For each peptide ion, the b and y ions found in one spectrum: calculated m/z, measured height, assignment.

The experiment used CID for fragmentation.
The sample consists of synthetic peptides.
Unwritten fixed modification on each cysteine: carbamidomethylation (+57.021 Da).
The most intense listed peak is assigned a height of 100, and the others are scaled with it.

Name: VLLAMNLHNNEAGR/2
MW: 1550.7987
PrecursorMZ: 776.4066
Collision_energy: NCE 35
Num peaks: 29
232.140 2 y2
303.178 10 y3
326.244 6 b3
397.281 7 b4
432.220 6 y4
503.779 3 b9++
512.750 1 y9++
528.321 6 b5
546.263 18 y5
578.270 15 y10++
613.788 39 y11++
625.322 11 b11++
642.364 10 b6
660.306 56 y6
670.330 75 y12++
726.872 18 y13++
755.448 21 b7
797.365 100 y7
892.507 29 b8
910.449 39 y8
1006.550 13 b9
1024.492 61 y9
1120.593 5 b10
1155.532 36 y10
1226.569 21 y11
1249.636 14 b11
1320.673 8 b12
1339.654 10 y12
1377.694 3 b13

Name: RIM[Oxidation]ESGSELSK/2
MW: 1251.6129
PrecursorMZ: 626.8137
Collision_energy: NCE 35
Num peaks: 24
234.145 39 y2
270.192 2 b2
347.229 35 y3
389.182 1 b7++
417.228 5 b3
418.703 1 y8++
453.703 5 b8++
476.271 5 y4
492.221 1 y9++
510.245 4 b9++
546.270 21 b4
553.761 15 b10++
563.304 5 y5
620.325 2 y6
633.302 4 b5
690.324 12 b6
707.357 24 y7
777.356 13 b7
836.400 3 y8
906.399 100 b8
983.435 2 y9
1019.483 77 b9
1096.519 3 y10
1106.515 41 b10

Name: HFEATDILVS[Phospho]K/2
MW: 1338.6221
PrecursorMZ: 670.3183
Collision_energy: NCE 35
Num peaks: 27
285.135 100 b2
293.635 3 b5++
314.111 21 y2
351.148 3 b6++
377.691 3 y6++
407.690 1 b7++
413.180 7 y3
414.177 24 b3
428.215 21 y7++
464.232 17 b8++
485.214 20 b4
513.766 4 b9++
526.264 26 y4
528.255 12 y9++
586.262 16 b5
597.266 6 b10++
601.789 16 y10++
639.348 75 y5
701.289 44 b6
754.375 17 y6
814.373 29 b7
855.422 12 y7
926.459 20 y8
927.457 29 b8
1026.526 49 b9
1055.502 30 y9
1202.570 18 y10